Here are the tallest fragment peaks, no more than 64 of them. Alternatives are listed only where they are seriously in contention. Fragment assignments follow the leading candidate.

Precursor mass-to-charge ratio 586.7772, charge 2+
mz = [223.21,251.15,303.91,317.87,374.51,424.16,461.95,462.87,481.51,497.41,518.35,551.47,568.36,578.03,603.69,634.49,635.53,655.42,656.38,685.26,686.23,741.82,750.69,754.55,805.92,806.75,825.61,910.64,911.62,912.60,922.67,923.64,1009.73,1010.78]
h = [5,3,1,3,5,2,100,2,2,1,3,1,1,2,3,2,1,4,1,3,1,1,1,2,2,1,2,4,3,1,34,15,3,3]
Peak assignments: 655.42 y5+, 922.67 y8+ +PAV, 461.95 y8++, 251.15 b2+ +SY, 518.35 b5+ +PAV, 223.21 a2+, 656.38 y5+ 13C, 923.64 y8+ 13C
Suggested sequence: SYPAVSEEYK (0.99)
Molecular formula: C53H77N11O19; Calculated monoisotopic mass: 1171.5397 Da; Bond coverage: 2 of 9; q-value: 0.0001; Residues the ladder does not order: S1-Y2, P3-V5, S6-K10

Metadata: Taxon: Selaginella moellendorffii. Sample conditions: run type: fraction series; material: green tissue; extract: native protein extract, size exclusion chromatography; fraction: SEC fraction 26. The digest was prepared with trypsin. The experiment used Orbitrap Fusion Lumos as its mass spectrometer. Expect fragment mass errors of up to 0.5 m/z.